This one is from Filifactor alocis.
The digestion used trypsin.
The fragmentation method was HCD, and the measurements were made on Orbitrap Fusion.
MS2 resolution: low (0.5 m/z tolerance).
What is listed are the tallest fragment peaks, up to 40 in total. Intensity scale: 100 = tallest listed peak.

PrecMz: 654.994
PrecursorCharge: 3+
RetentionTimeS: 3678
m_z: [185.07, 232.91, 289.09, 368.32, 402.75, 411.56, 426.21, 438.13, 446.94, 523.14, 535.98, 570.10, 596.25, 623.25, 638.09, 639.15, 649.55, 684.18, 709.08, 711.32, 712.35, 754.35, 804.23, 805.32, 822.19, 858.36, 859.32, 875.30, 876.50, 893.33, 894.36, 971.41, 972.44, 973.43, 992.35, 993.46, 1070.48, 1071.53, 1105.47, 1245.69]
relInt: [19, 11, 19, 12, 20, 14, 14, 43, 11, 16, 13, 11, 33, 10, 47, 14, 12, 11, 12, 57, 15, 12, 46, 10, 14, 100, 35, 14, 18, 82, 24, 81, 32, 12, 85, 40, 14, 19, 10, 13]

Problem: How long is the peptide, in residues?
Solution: A total of 19 residues.

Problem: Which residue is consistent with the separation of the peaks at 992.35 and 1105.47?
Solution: The observed gap, 113.12, agrees with the residue mass of leucine or isoleucine (L/I), 113.08.

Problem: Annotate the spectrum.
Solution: 289.09 = y3, 426.21 = y4, 596.25 = y6, 711.32 = y7, 858.36 = y8, 971.41 = y9, 1070.48 = y10, 535.98 = y10^2, 523.14 = b5, 638.09 = b6, 368.32 = b7^2, 822.19 = b8, 411.56 = b8^2, 893.33 = b9, 446.94 = b9^2, 992.35 = b10, 1105.47 = b11, 684.18 = b13^2, 804.23 = b8-H2O, 875.30 = b9-H2O, 438.13 = b9-H2O^2, 639.15 = b6+i, 712.35 = y7+i, 805.32 = b8-H2O+i, 859.32 = y8+i, 894.36 = b9+i, 972.44 = y9+i, 993.46 = b10+i

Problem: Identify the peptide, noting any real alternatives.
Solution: HQEGADPSAVIFDGIHAAK
Confidence: very high

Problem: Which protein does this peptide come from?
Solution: Signal recognition particle receptor FtsY (ftsY, D6GTV5), residues 288 to 306.

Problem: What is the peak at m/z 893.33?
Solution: m/z 893.33: b9, the first 9 residues (HQEGADPSA), charge 1+.